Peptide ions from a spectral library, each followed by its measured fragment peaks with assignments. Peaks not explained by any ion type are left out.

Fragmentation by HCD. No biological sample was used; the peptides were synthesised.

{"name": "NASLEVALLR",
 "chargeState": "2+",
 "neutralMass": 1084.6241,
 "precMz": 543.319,
 "mz_values": [157.134, 158.092, 173.129, 175.119, 185.128, 186.087, 201.123, 243.133, 245.124, 255.109, 273.119, 284.196, 288.203, 368.194, 386.205, 401.288, 407.264, 441.774, 450.780, 472.324, 486.300, 497.233, 498.220, 515.246, 534.315, 571.392, 586.321, 597.287, 614.310, 668.330, 685.349, 700.435, 798.435, 813.519, 882.549, 900.551, 911.516, 971.593],
 "intensity_values": [3, 35, 2, 6, 5, 67, 3, 2, 4, 12, 15, 3, 10, 23, 6, 13, 2, 5, 6, 25, 9, 2, 4, 11, 53, 27, 1, 2, 5, 3, 3, 53, 2, 43, 4, 100, 2, 2],
 "label": ["AL-CO internal", "a2", "SL-CO internal", "y1", "AL internal", "b2", "SL internal", "LE internal", "a3", "b3-H2O", "b3", "VAL internal", "y2", "b4-H2O", "b4", "y3", "y7²⁺", "y8-H2O²⁺", "y8²⁺", "y4", "y9²⁺", "b5-H2O", "b5-NH3", "b5", "parent-H2O²⁺", "y5", "a6", "b6-NH3", "b6", "b7-NH3", "b7", "y6", "b8", "y7", "y8-H2O", "y8", "b9", "y9"]}
Posterior probability: 0.99

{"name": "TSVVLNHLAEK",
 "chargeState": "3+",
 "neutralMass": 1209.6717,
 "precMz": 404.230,
 "mz_values": [110.071, 129.102, 130.086, 147.112, 161.092, 171.075, 189.087, 258.145, 270.144, 276.157, 288.152, 347.190, 356.192, 398.226, 412.733, 453.756, 460.272, 462.268, 511.801, 546.306, 555.316, 597.339, 711.377, 824.462, 923.527],
 "intensity_values": [4, 11, 4, 9, 48, 5, 44, 5, 20, 4, 5, 11, 6, 20, 44, 5, 7, 96, 100, 4, 55, 12, 22, 34, 8],
 "label": ["imm. H", "y1-H2O", "y1-NH3", "y1", "a2", "b2-H2O", "b2", "y2-H2O", "b3-H2O", "y2", "b3", "y3", "y6²⁺", "parent-H2O³⁺", "y7²⁺", "y8-NH3²⁺", "y4", "y8²⁺", "y9²⁺", "y10-H2O²⁺", "y10²⁺", "y5", "y6", "y7", "y8"]}
Posterior probability: 0.99

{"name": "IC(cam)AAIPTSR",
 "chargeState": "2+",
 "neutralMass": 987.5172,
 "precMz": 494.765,
 "mz_values": [157.134, 185.128, 246.127, 274.122, 303.112, 345.159, 416.195, 438.224, 460.251, 501.285, 529.279, 573.334, 644.373, 715.409, 875.438],
 "intensity_values": [8, 5, 10, 44, 5, 10, 30, 37, 67, 4, 8, 20, 26, 100, 15],
 "label": ["AI-CO internal", "AI internal", "a2", "b2", "C(cam)AA internal", "b3", "b4", "y8²⁺", "y4", "a5", "b5", "y5", "y6", "y7", "y8"]}
Posterior probability: 0.99

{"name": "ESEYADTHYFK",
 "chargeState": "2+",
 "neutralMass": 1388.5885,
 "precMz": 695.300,
 "mz_values": [102.055, 129.102, 130.086, 136.075, 147.113, 189.086, 199.071, 217.081, 293.113, 294.180, 328.113, 346.123, 457.243, 481.191, 491.176, 509.187, 522.741, 562.213, 578.258, 580.223, 587.263, 594.302, 621.774, 630.779, 686.294, 792.363, 810.376, 881.413, 915.345, 933.358, 1044.476, 1068.424, 1078.405, 1096.418, 1173.520, 1225.472, 1243.484, 1260.553],
 "intensity_values": [3, 2, 2, 6, 5, 3, 6, 3, 2, 7, 11, 7, 6, 2, 5, 1, 7, 3, 6, 1, 6, 4, 1, 10, 100, 1, 16, 24, 1, 2, 21, 1, 3, 2, 6, 2, 3, 1],
 "label": ["a1", "y1-H2O", "y1-NH3", "imm. Y", "y1", "a2", "b2-H2O", "b2", "EY internal", "y2", "b3-H2O", "b3", "y3", "a4", "b4-H2O", "b4", "y8²⁺", "b5-H2O", "y9-H2O²⁺", "b5", "y9²⁺", "y4", "y10-H2O²⁺", "y10²⁺", "parent-H2O²⁺", "y6-H2O", "y6", "y7", "b8-H2O", "b8", "y8", "a9", "b9-H2O", "b9", "y9", "b10-H2O", "b10", "y10"]}
Posterior probability: 0.99

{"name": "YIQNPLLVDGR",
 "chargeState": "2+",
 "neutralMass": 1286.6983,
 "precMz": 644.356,
 "mz_values": [101.071, 136.076, 215.113, 232.140, 242.150, 243.109, 249.160, 277.154, 347.167, 356.193, 385.232, 405.213, 442.253, 446.235, 491.262, 497.277, 502.229, 506.283, 519.256, 559.320, 562.826, 599.283, 616.307, 635.351, 635.845, 672.404, 712.366, 729.392, 769.456, 825.450, 842.480, 883.499, 941.545, 994.532, 1011.558],
 "intensity_values": [4, 13, 3, 16, 3, 17, 53, 26, 20, 2, 9, 29, 2, 27, 5, 25, 4, 41, 19, 16, 4, 3, 2, 2, 10, 6, 5, 3, 100, 4, 3, 61, 3, 8, 52],
 "label": ["imm. Q", "imm. Y", "y2-NH3", "y2", "IQ internal", "QN internal", "a2", "b2", "y3", "IQN internal", "y7²⁺", "b3", "y8²⁺", "y4", "a4", "y9-H2O²⁺", "b4-NH3", "y9²⁺", "b4", "y5", "y10²⁺", "b5-NH3", "b5", "parent-H2O²⁺", "parent-NH3²⁺", "y6", "b6-NH3", "b6", "y7", "b7-NH3", "b7", "y8", "b8", "y9-NH3", "y9"]}
Posterior probability: 0.99